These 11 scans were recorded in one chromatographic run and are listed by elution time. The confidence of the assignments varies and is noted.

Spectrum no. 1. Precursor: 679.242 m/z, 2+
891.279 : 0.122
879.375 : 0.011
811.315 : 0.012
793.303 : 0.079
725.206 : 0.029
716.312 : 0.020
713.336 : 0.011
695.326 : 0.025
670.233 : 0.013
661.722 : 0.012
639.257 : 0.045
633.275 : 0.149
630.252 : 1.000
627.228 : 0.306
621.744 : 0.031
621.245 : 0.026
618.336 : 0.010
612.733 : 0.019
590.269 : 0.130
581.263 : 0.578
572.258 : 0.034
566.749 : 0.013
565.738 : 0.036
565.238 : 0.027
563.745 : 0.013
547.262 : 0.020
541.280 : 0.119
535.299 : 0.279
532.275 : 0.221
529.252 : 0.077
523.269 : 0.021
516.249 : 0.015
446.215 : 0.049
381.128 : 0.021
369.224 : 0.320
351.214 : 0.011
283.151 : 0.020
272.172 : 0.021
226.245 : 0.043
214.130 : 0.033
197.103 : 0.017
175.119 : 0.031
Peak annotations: 175.119 -> y1 +R | 272.172 -> y2 +P | 369.224 -> y3 +P | 633.275 -> y5 +PS(+79.97) | 214.130 -> b2 +GR | 381.128 -> b3 +S(+79.97) | 725.206 -> b5 +YT(+79.97) | 351.214 -> y3-H2O | 535.299 -> y5-H3PO4 | 716.312 -> y6-H3PO4 | 879.375 -> y7-H3PO4 | 197.103 -> b2-NH3 | 283.151 -> b3-H3PO4 | 446.215 -> b4-H3PO4 | 627.228 -> b5-H3PO4 | 891.279 -> b7-H3PO4 | 630.252 -> parent-H3PO4²⁺ | 670.233 -> parent-H2O²⁺
Top hit: GRS(+79.97)YT(+79.97)PS(+79.97)PPR (99%)
Modified residues: phosphorylation on S3, phosphorylation on T5 and phosphorylation on S7
Molecular formula: C48H79N16O24P3
Calculated mass: 1356.4666 Da
Matched intensity: 60%
Neutral mass: 1356.469 Da

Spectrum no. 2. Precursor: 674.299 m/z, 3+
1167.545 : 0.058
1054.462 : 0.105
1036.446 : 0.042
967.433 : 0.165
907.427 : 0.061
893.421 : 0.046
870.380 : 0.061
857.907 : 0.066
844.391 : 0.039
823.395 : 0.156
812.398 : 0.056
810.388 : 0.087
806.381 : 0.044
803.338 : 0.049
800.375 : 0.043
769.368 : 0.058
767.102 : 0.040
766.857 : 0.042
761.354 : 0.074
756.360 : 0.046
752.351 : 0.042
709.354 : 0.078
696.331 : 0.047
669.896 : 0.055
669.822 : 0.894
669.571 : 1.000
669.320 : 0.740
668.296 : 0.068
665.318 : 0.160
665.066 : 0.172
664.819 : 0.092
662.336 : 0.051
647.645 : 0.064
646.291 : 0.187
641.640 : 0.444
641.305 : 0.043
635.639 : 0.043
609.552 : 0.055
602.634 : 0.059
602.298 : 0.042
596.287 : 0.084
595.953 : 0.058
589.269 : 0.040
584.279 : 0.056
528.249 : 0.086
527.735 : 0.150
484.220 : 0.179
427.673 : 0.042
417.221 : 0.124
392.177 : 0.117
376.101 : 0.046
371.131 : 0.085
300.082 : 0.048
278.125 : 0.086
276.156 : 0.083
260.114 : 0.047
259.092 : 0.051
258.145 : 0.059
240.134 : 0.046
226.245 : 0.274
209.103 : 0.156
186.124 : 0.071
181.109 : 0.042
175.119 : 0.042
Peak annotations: 175.119 -> y1 +R | 417.221 -> y5 | 589.269 -> y7 +GN(+0.98) | 646.291 -> y8 +G | 392.177 -> y9²⁺ +H | 870.380 -> y10 +S | 1167.545 -> y13 +ISP | 584.279 -> y13²⁺ | 709.354 -> y15²⁺ +HL | 823.395 -> y17²⁺ +PM | 209.103 -> b2 +HA | 376.101 -> b3 +S(+79.97) | 371.131 -> b6²⁺ +PMH | 427.673 -> b7²⁺ +L | 967.433 -> b8 +I | 484.220 -> b8²⁺ | 1054.462 -> b9 +S | 527.735 -> b9²⁺ | 857.907 -> y18-H3PO4²⁺ | 893.421 -> y19-H3PO4²⁺ | 278.125 -> b3-H3PO4 | 756.360 -> b7-H3PO4 | 1036.446 -> b9-H2O | 696.331 -> b14-H3PO4²⁺ | 181.109 -> a2 | 641.640 -> parent-H3PO4³⁺ | 668.296 -> parent-H2O³⁺
Top hit: HAS(+79.97)PMHLISPSHGGN(+0.98)GGGAR (90%)
Modified residues: phosphorylation on S3 and deamidation on N15
Molecular formula: C80H126N29O29PS
Calculated mass: 2019.8735 Da
Matched intensity: 35%
Neutral mass: 2019.875 Da

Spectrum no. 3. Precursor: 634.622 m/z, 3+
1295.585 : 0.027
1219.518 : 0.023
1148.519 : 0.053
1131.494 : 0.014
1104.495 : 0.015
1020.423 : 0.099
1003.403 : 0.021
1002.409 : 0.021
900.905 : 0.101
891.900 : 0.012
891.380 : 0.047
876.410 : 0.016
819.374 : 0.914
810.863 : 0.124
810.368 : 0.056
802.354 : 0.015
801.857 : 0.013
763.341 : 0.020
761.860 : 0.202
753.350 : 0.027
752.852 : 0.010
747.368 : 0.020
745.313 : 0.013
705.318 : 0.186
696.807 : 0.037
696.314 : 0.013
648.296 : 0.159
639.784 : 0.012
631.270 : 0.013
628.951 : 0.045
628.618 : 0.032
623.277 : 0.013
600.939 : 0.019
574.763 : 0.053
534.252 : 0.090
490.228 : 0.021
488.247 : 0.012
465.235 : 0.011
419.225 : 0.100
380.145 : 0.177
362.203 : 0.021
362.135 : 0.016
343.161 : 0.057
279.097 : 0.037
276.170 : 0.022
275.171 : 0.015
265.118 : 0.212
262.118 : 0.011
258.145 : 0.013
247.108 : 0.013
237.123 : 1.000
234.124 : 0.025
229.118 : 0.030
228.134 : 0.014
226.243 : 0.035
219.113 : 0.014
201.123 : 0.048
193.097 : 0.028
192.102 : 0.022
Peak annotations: 275.171 -> y2 +QK | 362.203 -> y3 +S | 419.225 -> y4 +G | 534.252 -> y5 +N(+0.98) | 648.296 -> y6 +N | 891.380 -> y8 +EN | 1020.423 -> y9 +E | 1148.519 -> y10 +K | 574.763 -> y10²⁺ | 1295.585 -> y11 +F | 705.318 -> y12²⁺ +N | 761.860 -> y13²⁺ +L | 819.374 -> y14²⁺ +D | 900.905 -> y15²⁺ +Y | 600.939 -> y15³⁺ | 265.118 -> b2 +TY | 380.145 -> b3 +D | 258.145 -> y2-NH3 | 631.270 -> y6-NH3 | 745.313 -> y7-NH3 | 1002.409 -> y9-H2O | 1003.403 -> y9-NH3 | 1131.494 -> y10-NH3 | 639.784 -> y11-NH3²⁺ | 696.314 -> y12-H2O²⁺ | 696.807 -> y12-NH3²⁺ | 752.852 -> y13-H2O²⁺ | 753.350 -> y13-NH3²⁺ | 810.368 -> y14-H2O²⁺ | 810.863 -> y14-NH3²⁺ | 891.900 -> y15-H2O²⁺ | 247.108 -> b2-H2O | 362.135 -> b3-H2O | 237.123 -> a2 | 628.618 -> parent-H2O³⁺ | 628.951 -> parent-NH3³⁺ | 201.123 -> internal DL-CO | 228.134 -> internal LN | 229.118 -> internal DL | 234.124 -> internal NF-CO | 262.118 -> internal NF | 276.170 -> internal FK | 279.097 -> internal YD | 343.161 -> internal DLN | 490.228 -> internal DLNF
Top hit: TYDLNFKEENNN(+0.98)GSQK (99%)
Modified residues: deamidation on N12
Molecular formula: C80H120N22O32
Calculated mass: 1900.8439 Da
Matched intensity: 94%
Neutral mass: 1900.844 Da

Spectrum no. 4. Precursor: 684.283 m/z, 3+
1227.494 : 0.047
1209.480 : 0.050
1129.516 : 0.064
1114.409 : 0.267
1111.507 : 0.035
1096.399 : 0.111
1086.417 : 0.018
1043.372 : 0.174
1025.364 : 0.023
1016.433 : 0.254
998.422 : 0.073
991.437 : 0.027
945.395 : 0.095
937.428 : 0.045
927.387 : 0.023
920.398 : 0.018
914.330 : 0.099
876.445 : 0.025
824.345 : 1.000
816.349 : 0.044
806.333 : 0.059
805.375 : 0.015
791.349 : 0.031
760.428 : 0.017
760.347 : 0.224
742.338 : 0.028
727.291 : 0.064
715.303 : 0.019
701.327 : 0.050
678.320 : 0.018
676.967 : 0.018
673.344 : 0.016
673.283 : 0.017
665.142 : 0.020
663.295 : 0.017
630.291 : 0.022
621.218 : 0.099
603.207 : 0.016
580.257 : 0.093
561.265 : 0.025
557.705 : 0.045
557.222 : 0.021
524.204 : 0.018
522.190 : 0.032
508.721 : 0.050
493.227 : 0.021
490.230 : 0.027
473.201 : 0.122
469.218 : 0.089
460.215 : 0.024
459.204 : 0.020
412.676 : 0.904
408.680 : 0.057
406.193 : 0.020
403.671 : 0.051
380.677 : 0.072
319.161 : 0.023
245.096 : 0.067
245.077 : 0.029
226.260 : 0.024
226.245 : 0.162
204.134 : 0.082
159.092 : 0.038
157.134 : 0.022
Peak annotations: 204.134 -> y2 +GK | 319.161 -> y3 +N(+0.98) | 406.193 -> y4 +S | 493.227 -> y5 +S | 580.257 -> y6 +S | 727.291 -> y7 +M(+15.99) | 824.345 -> y8 +P | 412.676 -> y8²⁺ | 937.428 -> y9 +L | 469.218 -> y9²⁺ | 490.230 -> b5 | 561.265 -> b6 +A | 914.330 -> b9 +S(+79.97)AD | 1043.372 -> b10 +E | 1114.409 -> b11 +A | 1227.494 -> b12 +L | 663.295 -> y7-CH4SO | 760.347 -> y8-CH4SO | 806.333 -> y8-H2O | 380.677 -> y8-CH4SO²⁺ | 403.671 -> y8-H2O²⁺ | 920.398 -> y9-NH3 | 460.215 -> y9-H2O²⁺ | 991.437 -> y10-NH3 | 630.291 -> b7-H3PO4 | 701.327 -> b8-H3PO4 | 816.349 -> b9-H3PO4 | 945.395 -> b10-H3PO4 | 1025.364 -> b10-H2O | 1016.433 -> b11-H3PO4 | 1096.399 -> b11-H2O | 1129.516 -> b12-H3PO4 | 1209.480 -> b12-H2O | 1086.417 -> a11 | 245.077 -> internal DE | 245.096 -> internal PM(+15.99) | 621.218 -> internal PM(+15.99)SSSN(+0.98)
Top hit: TPAGYAS(+79.97)ADEALPM(+15.99)SSSN(+0.98)GK (90%)
Modified residues: phosphorylation on S7, oxidation on M14 and deamidation on N18
Molecular formula: C81H128N21O37PS
Calculated mass: 2049.8238 Da
Matched intensity: 82%
Neutral mass: 2049.827 Da

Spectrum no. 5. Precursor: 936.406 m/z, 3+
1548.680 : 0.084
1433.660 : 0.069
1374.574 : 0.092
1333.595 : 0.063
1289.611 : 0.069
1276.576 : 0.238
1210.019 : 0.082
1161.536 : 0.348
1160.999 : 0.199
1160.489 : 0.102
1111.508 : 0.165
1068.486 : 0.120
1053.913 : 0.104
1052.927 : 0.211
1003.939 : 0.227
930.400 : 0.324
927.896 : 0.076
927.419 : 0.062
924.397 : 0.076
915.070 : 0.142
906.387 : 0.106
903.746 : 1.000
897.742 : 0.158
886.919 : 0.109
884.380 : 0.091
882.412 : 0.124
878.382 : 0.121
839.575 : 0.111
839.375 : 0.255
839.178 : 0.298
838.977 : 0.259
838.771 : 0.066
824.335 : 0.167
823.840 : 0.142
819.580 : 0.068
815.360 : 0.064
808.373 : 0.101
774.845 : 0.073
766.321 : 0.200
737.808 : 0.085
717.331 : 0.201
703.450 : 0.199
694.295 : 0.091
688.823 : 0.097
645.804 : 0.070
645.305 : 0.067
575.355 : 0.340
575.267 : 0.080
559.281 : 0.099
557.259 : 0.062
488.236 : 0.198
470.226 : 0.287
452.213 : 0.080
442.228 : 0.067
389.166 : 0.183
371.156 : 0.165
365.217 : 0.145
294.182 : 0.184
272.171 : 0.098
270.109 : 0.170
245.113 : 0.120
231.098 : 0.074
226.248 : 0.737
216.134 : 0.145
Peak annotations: 294.182 -> y2 +FK | 365.217 -> y3 +A | 575.355 -> y5 +PL | 703.450 -> y6 +K | 694.295 -> y12²⁺ | 737.808 -> y13²⁺ +S | 766.321 -> y14²⁺ +G | 823.840 -> y15²⁺ +N(+0.98) | 1052.927 -> y19²⁺ | 1160.489 -> y21²⁺ +SK | 1210.019 -> y22²⁺ +V | 389.166 -> b4 | 488.236 -> b5 +V | 575.267 -> b6 +S | 1161.536 -> b11 | 1276.576 -> b12 +N(+0.98) | 1333.595 -> b13 +G | 559.281 -> y10-H3PO4²⁺ | 1289.611 -> y12-H3PO4 | 645.305 -> y12-H3PO4²⁺ | 688.823 -> y13-H3PO4²⁺ | 1433.660 -> y14-H3PO4 | 717.331 -> y14-H3PO4²⁺ | 1548.680 -> y15-H3PO4 | 774.845 -> y15-H3PO4²⁺ | 1003.939 -> y19-H3PO4²⁺ | 1111.508 -> y21-H3PO4²⁺ | 270.109 -> b3-H2O | 371.156 -> b4-H2O | 470.226 -> b5-H2O | 557.259 -> b6-H2O | 903.746 -> parent-H3PO4³⁺ | 915.070 -> parent-CH4SO³⁺ | 930.400 -> parent-H2O³⁺ | 216.134 -> internal SK | 231.098 -> internal TE | 645.804 -> y12-H3PO4²⁺ isotope | 824.335 -> y15²⁺ isotope | 1160.999 -> y21²⁺ isotope
Top hit: GTETVSKPVM(+15.99)DN(+0.98)GSGDS(+79.97)DDDKPLAFK (90%)
Modified residues: oxidation on M10, deamidation on N12 and phosphorylation on S17
Molecular formula: C113H180N29O50PS
Calculated mass: 2806.1892 Da
Matched intensity: 66%
Neutral mass: 2806.196 Da

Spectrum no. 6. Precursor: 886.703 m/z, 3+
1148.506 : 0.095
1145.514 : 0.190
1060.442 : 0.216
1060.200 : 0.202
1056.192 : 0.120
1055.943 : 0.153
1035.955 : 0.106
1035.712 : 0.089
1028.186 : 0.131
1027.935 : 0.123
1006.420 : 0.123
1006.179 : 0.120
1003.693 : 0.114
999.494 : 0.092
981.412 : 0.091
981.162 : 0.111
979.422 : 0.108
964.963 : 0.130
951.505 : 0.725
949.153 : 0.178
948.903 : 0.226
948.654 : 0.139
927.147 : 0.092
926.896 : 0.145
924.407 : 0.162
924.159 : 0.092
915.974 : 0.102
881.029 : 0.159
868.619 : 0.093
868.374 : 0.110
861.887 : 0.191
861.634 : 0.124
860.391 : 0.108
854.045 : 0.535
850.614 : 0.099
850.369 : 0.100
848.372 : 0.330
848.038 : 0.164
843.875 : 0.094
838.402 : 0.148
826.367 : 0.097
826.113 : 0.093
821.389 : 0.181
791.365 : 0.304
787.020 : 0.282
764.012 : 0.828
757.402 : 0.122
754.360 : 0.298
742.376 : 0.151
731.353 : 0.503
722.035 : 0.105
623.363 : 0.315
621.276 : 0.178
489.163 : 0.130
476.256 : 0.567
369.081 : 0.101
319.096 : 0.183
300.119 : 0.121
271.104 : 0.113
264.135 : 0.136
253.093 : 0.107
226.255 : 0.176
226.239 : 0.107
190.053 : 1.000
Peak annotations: 757.402 -> y6 | 951.505 -> y8 +PP | 476.256 -> y8²⁺ | 791.365 -> y14²⁺ | 964.963 -> y17²⁺ +PLH | 1145.514 -> y20²⁺ +PPS(+79.97) | 764.012 -> y20³⁺ | 369.081 -> b3 +NSS(+79.97) | 742.376 -> y14-H3PO4²⁺ | 915.974 -> y17-H3PO4²⁺ | 271.104 -> b3-H3PO4 | 854.045 -> parent-H3PO4³⁺ | 881.029 -> parent-NH3³⁺
Top hit: NSS(+79.97)PPS(+79.97)PLHPAAS(+79.97)HSPPPPQPYR (25%); else NSS(+79.97)PPS(+79.97)PLHPAASHS(+79.97)PPPPQPYR (20%); else NS(+79.97)SPPS(+79.97)PLHPAAS(+79.97)HSPPPPQPYR (10%); else NS(+79.97)SPPS(+79.97)PLHPAASHS(+79.97)PPPPQPYR (5%); else something else (40%)
Neutral mass: 2657.087 Da

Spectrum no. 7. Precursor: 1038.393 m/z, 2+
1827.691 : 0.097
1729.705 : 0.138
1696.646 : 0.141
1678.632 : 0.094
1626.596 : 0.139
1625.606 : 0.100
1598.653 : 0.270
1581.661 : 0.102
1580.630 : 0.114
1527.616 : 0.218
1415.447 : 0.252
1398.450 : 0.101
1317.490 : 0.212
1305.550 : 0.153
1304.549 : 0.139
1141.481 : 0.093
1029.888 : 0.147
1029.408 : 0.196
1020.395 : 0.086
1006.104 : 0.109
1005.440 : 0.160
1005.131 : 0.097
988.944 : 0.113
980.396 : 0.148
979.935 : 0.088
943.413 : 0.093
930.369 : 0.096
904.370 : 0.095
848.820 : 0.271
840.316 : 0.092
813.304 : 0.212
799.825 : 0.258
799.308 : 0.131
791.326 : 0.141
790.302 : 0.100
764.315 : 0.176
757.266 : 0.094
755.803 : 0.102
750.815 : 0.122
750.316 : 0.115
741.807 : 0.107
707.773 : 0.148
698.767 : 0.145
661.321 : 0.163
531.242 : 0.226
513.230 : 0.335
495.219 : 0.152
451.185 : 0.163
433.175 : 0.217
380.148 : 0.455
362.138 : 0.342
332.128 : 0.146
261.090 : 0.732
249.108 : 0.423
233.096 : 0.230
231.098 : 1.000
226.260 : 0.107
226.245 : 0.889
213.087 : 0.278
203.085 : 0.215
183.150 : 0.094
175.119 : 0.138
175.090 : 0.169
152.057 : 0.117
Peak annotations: 249.108 -> y2 +ET | 380.148 -> y3 +M | 451.185 -> y4 +A | 661.321 -> y6 +PL | 231.098 -> b2 +TE | 531.242 -> b6 | 1415.447 -> b15 | 1625.606 -> b17 +PL | 1696.646 -> b18 +A | 1827.691 -> b19 +M | 362.138 -> y3-H2O | 433.175 -> y4-H2O | 1626.596 -> y16-H2O | 213.087 -> b2-H2O | 513.230 -> b6-H2O | 1317.490 -> b15-H3PO4 | 1398.450 -> b15-NH3 | 1527.616 -> b17-H3PO4 | 1598.653 -> b18-H3PO4 | 1678.632 -> b18-H2O | 1729.705 -> b19-H3PO4 | 1029.888 -> parent-NH3²⁺ | 175.090 -> internal AM-CO | 203.085 -> internal AM | 233.096 -> internal ME-CO | 261.090 -> internal ME | 332.128 -> internal AME
Top hit: TEGGSVNGS(+79.97)N(+0.98)GDSDGPLAMET (50%); else TEGGSVN(+0.98)GS(+79.97)NGDSDGPLAMET (40%)
Neutral mass: 2074.771 Da

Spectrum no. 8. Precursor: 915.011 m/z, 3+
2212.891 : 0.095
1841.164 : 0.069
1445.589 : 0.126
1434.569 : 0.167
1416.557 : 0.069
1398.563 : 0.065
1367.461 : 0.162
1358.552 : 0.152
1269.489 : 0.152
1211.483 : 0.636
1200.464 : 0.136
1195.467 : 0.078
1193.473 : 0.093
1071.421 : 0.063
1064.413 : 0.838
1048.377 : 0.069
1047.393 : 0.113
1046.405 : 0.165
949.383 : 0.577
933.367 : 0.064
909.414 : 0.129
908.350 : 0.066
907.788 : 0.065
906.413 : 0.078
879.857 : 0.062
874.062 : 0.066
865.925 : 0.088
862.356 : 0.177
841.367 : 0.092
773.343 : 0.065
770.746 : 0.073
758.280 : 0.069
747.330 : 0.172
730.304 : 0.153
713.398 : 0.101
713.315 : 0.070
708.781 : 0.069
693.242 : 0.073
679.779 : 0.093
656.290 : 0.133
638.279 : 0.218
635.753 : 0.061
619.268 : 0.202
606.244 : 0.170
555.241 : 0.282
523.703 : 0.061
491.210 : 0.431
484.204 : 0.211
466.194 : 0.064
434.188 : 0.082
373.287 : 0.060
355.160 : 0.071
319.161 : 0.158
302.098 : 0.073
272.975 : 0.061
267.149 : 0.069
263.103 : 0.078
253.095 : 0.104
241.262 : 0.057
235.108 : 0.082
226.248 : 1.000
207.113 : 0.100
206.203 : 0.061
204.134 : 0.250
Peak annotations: 204.134 -> y2 +GK | 319.161 -> y3 +D | 434.188 -> y4 +D | 491.210 -> y5 +G | 619.268 -> y6 +Q | 747.330 -> y7 +Q | 862.356 -> y8 +D | 949.383 -> y9 +S | 1064.413 -> y10 +D | 1211.483 -> y11 +F | 606.244 -> y11²⁺ | 1358.552 -> y12 +F | 679.779 -> y12²⁺ | 1445.589 -> y13 +S | 730.304 -> y7-NH3 | 466.194 -> y9-H2O²⁺ | 1046.405 -> y10-H2O | 1047.393 -> y10-NH3 | 523.703 -> y10-H2O²⁺ | 1193.473 -> y11-H2O | 355.160 -> b4-H3PO4 | 484.204 -> b5-H3PO4 | 555.241 -> b6-H3PO4 | 656.290 -> b7-H3PO4 | 713.315 -> b8-H3PO4 | 841.367 -> b9-H3PO4 | 1071.421 -> b11-H3PO4 | 1200.464 -> b12-H3PO4 | 1367.461 -> b13-H2O | 1434.569 -> b14-H3PO4 | 253.095 -> a2 | 207.113 -> internal SF-CO | 235.108 -> internal SF | 263.103 -> internal FD | 302.098 -> internal N(+0.98)GE
Top hit: S(+79.97)LN(+0.98)GEATGQDDESFFDSDQQGDDGK (90%)
Modified residues: phosphorylation on S1 and deamidation on N3
Molecular formula: C107H156N29O54P
Calculated mass: 2742.0090 Da
Matched intensity: 67%
Neutral mass: 2742.011 Da

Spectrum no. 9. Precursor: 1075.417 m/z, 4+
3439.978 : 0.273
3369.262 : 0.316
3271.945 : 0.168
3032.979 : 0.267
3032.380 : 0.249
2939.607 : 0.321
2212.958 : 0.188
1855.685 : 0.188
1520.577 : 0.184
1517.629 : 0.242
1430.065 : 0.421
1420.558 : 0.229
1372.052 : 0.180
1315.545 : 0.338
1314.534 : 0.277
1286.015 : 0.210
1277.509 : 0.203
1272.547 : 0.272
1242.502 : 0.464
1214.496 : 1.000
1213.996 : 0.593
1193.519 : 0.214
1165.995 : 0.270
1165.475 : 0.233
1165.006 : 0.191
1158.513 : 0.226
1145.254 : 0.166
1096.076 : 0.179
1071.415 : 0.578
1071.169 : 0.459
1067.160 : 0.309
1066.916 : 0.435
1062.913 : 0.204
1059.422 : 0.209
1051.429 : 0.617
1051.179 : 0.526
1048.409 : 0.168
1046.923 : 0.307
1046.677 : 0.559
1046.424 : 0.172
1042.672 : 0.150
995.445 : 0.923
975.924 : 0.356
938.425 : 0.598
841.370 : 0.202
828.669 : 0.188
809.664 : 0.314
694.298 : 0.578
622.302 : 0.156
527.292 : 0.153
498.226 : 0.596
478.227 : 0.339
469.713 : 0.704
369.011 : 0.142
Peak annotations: 478.227 -> y4 | 694.298 -> y6 +SE | 841.370 -> y7 +F | 938.425 -> y8 +P | 469.713 -> y8²⁺ | 995.445 -> y9 +G | 498.226 -> y9²⁺ | 1158.513 -> y10 +Y | 1272.547 -> y11 +N | 975.924 -> y17²⁺ | 1059.422 -> y18²⁺ +S(+79.97) | 1165.475 -> y20²⁺ +PD | 1213.996 -> y21²⁺ +P | 809.664 -> y21³⁺ | 1242.502 -> y22²⁺ +G | 828.669 -> y22³⁺ | 1286.015 -> y23²⁺ +S | 1314.534 -> y24²⁺ +G | 1372.052 -> y25²⁺ +D | 1165.006 -> y21-H3PO4²⁺ | 1193.519 -> y22-H3PO4²⁺ | 1277.509 -> y23-NH3²⁺ | 1420.558 -> y26-H2O²⁺ | 1071.169 -> parent-NH3⁴⁺ | 1071.415 -> parent-NH3⁴⁺ isotope | 1214.496 -> y21²⁺ isotope
Top hit: EQNS(+79.97)SGEKEN(+0.98)GTVDDGSGPPDS(+79.97)PTHVEDNYGPFSETSDR (60%); else EQN(+0.98)S(+79.97)SGEKENGTVDDGSGPPDS(+79.97)PTHVEDNYGPFSETSDR (10%); else EQNS(+79.97)SGEKENGTVDDGSGPPDS(+79.97)PTHVEDNYGPFSETSDR with an M+1 precursor (5%); else EQNSS(+79.97)GEKENGTVDDGSGPPDS(+79.97)PTHVEDNYGPFSETSDR with an M+1 precursor (5%); else something else (20%)
Neutral mass: 4297.639 Da

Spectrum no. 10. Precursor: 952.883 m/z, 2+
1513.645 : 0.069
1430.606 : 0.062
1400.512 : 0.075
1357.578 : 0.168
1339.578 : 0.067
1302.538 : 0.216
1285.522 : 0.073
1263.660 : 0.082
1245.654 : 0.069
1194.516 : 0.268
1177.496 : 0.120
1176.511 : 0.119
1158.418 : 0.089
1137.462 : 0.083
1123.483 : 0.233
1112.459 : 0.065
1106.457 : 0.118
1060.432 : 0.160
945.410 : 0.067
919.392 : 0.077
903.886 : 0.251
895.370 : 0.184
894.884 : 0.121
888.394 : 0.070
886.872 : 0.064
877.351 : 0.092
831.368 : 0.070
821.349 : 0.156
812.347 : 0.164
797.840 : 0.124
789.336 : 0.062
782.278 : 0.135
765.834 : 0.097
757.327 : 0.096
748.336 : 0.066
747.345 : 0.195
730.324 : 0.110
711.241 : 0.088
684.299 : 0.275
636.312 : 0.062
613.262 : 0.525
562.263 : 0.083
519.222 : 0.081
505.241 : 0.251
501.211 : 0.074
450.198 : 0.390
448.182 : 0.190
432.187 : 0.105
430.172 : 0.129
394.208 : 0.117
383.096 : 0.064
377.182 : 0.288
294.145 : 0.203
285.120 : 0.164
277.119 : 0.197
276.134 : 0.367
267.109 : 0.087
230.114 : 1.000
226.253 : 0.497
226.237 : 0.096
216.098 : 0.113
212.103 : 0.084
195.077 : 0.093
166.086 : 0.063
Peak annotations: 166.086 -> y1 +F | 294.145 -> y2 +Q | 711.241 -> y5 +YS(+79.97)S | 782.278 -> y6 +A | 1158.418 -> y10 | 1400.512 -> y13 +GGQ | 230.114 -> b2 +TQ | 377.182 -> b3 +F | 505.241 -> b4 +Q | 562.263 -> b5 +G | 747.345 -> b7 +GQ | 919.392 -> b9 +N(+0.98)G | 1123.483 -> b11 +GF | 1194.516 -> b12 +A | 1357.578 -> b13 +Y | 276.134 -> y2-H2O | 277.119 -> y2-NH3 | 450.198 -> y4-H3PO4 | 613.262 -> y5-H3PO4 | 684.299 -> y6-H3PO4 | 831.368 -> y7-H3PO4 | 888.394 -> y8-H3PO4 | 945.410 -> y9-H3PO4 | 1060.432 -> y10-H3PO4 | 1302.538 -> y13-H3PO4 | 1430.606 -> y14-H3PO4 | 212.103 -> b2-H2O | 730.324 -> b7-NH3 | 1106.457 -> b11-NH3 | 1176.511 -> b12-H2O | 1177.496 -> b12-NH3 | 1339.578 -> b13-H2O | 1513.645 -> b15-H3PO4 | 903.886 -> parent-H3PO4²⁺ | 216.098 -> internal SQ | 383.096 -> internal S(+79.97)SQ
Top hit: TQFQGGQN(+0.98)GGFAYS(+79.97)SQF (90%)
Modified residues: deamidation on N8 and phosphorylation on S14
Molecular formula: C81H110N21O31P
Calculated mass: 1903.7414 Da
Matched intensity: 67%
Neutral mass: 1903.751 Da

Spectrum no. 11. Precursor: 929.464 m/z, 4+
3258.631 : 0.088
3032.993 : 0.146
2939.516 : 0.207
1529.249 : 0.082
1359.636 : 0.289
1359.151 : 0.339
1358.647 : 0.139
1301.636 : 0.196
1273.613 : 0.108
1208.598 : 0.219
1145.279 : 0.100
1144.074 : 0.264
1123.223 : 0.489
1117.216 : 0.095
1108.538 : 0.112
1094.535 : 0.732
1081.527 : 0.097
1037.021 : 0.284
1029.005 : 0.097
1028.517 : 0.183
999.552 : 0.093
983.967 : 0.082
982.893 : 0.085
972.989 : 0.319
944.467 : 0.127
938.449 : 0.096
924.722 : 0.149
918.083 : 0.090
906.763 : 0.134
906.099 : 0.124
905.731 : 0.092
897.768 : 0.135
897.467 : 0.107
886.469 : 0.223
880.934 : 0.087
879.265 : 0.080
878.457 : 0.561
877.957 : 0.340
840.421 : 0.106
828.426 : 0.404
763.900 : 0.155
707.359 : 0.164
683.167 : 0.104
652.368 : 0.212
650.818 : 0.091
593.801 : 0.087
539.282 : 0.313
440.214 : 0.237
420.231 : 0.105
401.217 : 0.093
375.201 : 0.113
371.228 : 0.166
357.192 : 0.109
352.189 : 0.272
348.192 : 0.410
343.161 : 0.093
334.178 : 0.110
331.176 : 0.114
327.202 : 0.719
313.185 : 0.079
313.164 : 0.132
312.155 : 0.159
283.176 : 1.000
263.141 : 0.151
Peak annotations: 650.818 -> y12²⁺ | 707.359 -> y13²⁺ +L | 763.900 -> y14²⁺ +I | 828.426 -> y15²⁺ +E | 877.957 -> y16²⁺ +V | 972.989 -> y17²⁺ +W(+3.99) | 1037.021 -> y18²⁺ +Q | 1094.535 -> y19²⁺ +D | 1144.074 -> y20²⁺ +V | 1208.598 -> y21²⁺ +E | 1301.636 -> y23²⁺ +GE | 1358.647 -> y24²⁺ +N | 906.099 -> y24³⁺ | 1123.223 -> y30³⁺ | 348.192 -> b3 +AYI | 886.469 -> b8 | 999.552 -> b9 +I | 1028.517 -> y18-NH3²⁺ | 312.155 -> internal PVD | 327.202 -> internal VIN | 343.161 -> internal VDQ | 440.214 -> internal PVDQ | 539.282 -> internal PVDQV | 652.368 -> internal PVDQVI | 878.457 -> y16²⁺ isotope | 1359.151 -> y24²⁺ isotope
Top hit: AYIPVDQVINGEEVDQW(+3.99)VEILDNDRNPIQGGSK (40%); else something else (60%)
Neutral mass: 3713.827 Da

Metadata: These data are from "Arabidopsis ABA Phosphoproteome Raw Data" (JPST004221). Taxonomy: Arabidopsis thaliana. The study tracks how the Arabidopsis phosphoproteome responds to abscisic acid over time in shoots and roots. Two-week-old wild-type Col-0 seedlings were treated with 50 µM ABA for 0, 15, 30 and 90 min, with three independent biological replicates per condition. Experimental condition: strain: Col-0; genotype: wild type; material: root; treatment: abscisic acid (ABA); dose: 50 µM; time: 0 min; extract: phosphopeptide enrichment (HAMMOC). Digest: trypsin. The fragmentation method was HCD, and the measurements were made on Q Exactive.